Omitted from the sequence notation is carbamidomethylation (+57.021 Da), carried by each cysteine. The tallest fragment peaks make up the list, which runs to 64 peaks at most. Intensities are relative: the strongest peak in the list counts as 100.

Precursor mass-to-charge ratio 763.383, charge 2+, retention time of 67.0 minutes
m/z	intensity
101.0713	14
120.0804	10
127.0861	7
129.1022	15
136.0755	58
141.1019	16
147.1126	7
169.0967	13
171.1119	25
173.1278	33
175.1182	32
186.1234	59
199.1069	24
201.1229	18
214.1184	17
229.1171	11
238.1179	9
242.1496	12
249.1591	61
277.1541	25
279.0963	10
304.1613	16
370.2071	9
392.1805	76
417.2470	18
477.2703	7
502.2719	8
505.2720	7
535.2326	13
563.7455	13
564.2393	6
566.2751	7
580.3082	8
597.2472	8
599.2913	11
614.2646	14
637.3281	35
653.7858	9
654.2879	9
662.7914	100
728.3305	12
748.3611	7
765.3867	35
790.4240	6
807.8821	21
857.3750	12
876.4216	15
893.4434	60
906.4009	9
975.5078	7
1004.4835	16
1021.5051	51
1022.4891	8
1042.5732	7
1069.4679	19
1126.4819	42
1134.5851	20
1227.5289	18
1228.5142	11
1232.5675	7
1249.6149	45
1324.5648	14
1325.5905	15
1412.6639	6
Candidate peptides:
  LYDLQQQGYIER | 99%
Chemical formula: C68H104N18O22; Monoisotopic mass: 1524.7573 Da; Share of listed intensity explained: 49%; Bonds covered: 11 of 11; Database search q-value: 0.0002; Protein match: EF-hand domain-containing protein (AXG93_3384s1800, A0A176WHS9); Taxon: Marchantia polymorpha; Precursor neutral mass: 1524.751 Da; Order not fixed by the main ion series: none
Peak identities: 175.12 [y1], 304.16 [y2], 417.25 [y3], 580.31 [y4], 637.33 [y5], 765.39 [y6], 893.44 [y7], 1021.51 [y8], 1134.59 [y9], 1249.61 [y10], 1412.66 [y11], 277.15 [b2], 392.18 [b3], 748.36 [y6-NH3], 876.42 [y7-NH3], 1004.48 [y8-NH3], 249.16 [a2], 229.12 [DL internal], 242.15 [LQ internal], 279.10 [YD internal], 370.21 [LQQ internal], 101.07 [Q immonium], 136.08 [Y immonium]
Probable second peptide in the scan: SIPTGPDEEFNYR/2 at m/z 762.85, with 201.12 [b2], 599.29 [y4], 728.33 [y5], 857.38 [y6], 1126.48 [y9], 1227.53 [y10]

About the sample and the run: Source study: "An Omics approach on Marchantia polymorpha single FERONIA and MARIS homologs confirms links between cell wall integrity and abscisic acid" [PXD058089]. In terms of species, the sample is from Marchantia polymorpha. Recorded for this sample: run type: fraction series; material: thallus with rhizoids; pooled conditions: Tak-1, Tak-2, Mpfer-1, Mpmri-1; extract: strong cation exchange fractionation; fraction: SCX fraction 6. Protease for the digest: trypsin. Note that the data were acquired on Q Exactive Plus with HCD fragmentation.